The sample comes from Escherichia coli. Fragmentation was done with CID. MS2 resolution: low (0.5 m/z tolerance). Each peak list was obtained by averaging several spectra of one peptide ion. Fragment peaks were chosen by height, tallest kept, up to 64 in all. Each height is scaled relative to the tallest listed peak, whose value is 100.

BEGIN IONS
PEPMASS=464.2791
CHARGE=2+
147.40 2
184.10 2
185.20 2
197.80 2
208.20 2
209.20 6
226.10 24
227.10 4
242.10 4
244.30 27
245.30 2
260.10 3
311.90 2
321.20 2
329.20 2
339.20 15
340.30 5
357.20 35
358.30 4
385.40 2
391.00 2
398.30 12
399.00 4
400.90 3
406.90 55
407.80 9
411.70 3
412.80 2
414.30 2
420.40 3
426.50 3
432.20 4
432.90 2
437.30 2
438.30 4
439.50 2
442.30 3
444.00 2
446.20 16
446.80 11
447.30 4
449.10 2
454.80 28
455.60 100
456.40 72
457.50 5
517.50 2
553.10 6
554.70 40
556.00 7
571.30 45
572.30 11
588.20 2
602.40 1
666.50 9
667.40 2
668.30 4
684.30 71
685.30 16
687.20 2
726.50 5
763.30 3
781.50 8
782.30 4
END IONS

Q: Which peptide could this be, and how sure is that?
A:
  DKLDVPIK (prob. 0.99)

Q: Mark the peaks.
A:
260.10 → y2
571.30 → y5
684.30 → y6
406.90 → y7^2+
244.30 → b2
668.30 → b6
781.50 → b7
242.10 → y2-18
666.50 → y6-18
226.10 → b2-18
329.20 → a3
339.20 → b3-18 or y3-18
357.20 → y3 or b3
455.60 → p-18^2+
572.30 → y5 iso1
685.30 → y6 iso1